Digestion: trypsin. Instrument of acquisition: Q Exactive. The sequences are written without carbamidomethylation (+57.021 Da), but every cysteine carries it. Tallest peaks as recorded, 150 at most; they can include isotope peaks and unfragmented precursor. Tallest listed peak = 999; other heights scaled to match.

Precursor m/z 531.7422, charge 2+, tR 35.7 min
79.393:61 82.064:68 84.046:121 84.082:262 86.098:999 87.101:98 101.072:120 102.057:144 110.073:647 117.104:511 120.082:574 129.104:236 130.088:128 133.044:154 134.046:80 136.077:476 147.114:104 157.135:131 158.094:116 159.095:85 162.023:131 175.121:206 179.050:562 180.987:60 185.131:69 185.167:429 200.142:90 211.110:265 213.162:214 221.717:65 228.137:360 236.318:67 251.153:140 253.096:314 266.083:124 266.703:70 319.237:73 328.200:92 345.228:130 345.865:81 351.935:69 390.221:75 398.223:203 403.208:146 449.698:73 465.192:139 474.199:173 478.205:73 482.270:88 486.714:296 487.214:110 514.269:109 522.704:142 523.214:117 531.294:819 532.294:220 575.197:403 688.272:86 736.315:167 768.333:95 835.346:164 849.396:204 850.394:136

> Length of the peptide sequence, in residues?
Number of residues: 9.

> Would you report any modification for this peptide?
No modification to report.

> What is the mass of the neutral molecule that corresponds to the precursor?
It is 1061.470 Da, since (m/z − 1.00728) × 2 gives that value.

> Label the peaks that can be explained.
y1 (179.050), y2 (266.083), y5 (575.197), y6 (688.272), y7 (835.346), b2 (228.137), b2-NH3 (211.110), a2 (200.142), int FLH (398.223), Imm-Q-NH3 (84.046), Imm-L/I (86.098), Imm-Q (101.072), Imm-H (110.073), Imm-F (120.082), Imm-C(cam) (133.044), Imm-L/I+i (87.101)

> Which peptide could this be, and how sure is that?
VQFLHDGSC
Posterior probability: 0.99

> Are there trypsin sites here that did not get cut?
Missed cleavages: none.

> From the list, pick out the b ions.
b2.

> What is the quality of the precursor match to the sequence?
From the calculated m/z, 531.7373, an error of +9.2 ppm follows.